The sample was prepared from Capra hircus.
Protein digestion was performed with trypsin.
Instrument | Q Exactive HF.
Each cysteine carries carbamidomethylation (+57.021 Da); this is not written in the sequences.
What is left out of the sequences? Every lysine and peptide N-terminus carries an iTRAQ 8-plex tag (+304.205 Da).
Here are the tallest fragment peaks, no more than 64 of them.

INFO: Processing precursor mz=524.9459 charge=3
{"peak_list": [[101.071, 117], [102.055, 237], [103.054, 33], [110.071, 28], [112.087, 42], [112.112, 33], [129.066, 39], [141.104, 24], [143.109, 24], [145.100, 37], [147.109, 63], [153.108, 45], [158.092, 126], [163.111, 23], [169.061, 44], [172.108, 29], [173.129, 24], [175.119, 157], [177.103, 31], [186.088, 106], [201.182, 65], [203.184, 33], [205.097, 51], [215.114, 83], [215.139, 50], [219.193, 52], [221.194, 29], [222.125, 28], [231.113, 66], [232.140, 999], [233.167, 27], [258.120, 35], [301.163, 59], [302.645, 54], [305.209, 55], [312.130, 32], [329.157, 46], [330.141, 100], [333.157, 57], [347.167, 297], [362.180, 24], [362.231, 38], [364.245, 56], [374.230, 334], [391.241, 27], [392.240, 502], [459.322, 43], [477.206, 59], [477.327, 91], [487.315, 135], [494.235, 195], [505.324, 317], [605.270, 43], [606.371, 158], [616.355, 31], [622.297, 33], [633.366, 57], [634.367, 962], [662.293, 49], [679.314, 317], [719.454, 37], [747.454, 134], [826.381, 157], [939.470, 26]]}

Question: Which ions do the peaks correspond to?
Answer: 175.119 is y1 +R, 232.140 is y2 +G, 347.167 is y3 +N(+0.98), 494.235 is y4 +F, 622.297 is y5 +Q, 679.314 is y6 +G, 826.381 is y7 +F, 939.470 is y8 +I, 392.240 is b1 +S, 505.324 is b2 +I, 634.367 is b3 +E, 747.454 is b4 +I, 158.092 is y1-NH3, 215.114 is y2-NH3, 329.157 is y3-H2O, 330.141 is y3-NH3, 477.206 is y4-NH3, 605.270 is y5-NH3, 662.293 is y6-NH3, 487.315 is b2-H2O, 616.355 is b3-H2O, 364.245 is a1, 477.327 is a2, 606.371 is a3, 719.454 is a4, 177.103 is internal FG-CO, 186.088 is internal GQ, 205.097 is internal FG, 333.157 is internal FGQ, 101.071 is immonium Q, 102.055 is immonium E, 112.087 is immonium R-NH3

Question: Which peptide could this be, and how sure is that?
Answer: SIEIFGQFN(+0.98)GR
Estimated confidence: confident, 99%
Alternative assignments: n/a

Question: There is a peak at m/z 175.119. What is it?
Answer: The peak at m/z 175.119 is assigned to y1, which represents the last residue (R), charge 1+.

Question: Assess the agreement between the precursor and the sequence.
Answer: -5.8 ppm, based on a calculated m/z of 524.9490.

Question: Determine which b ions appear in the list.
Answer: b1, b2, b3 and b4.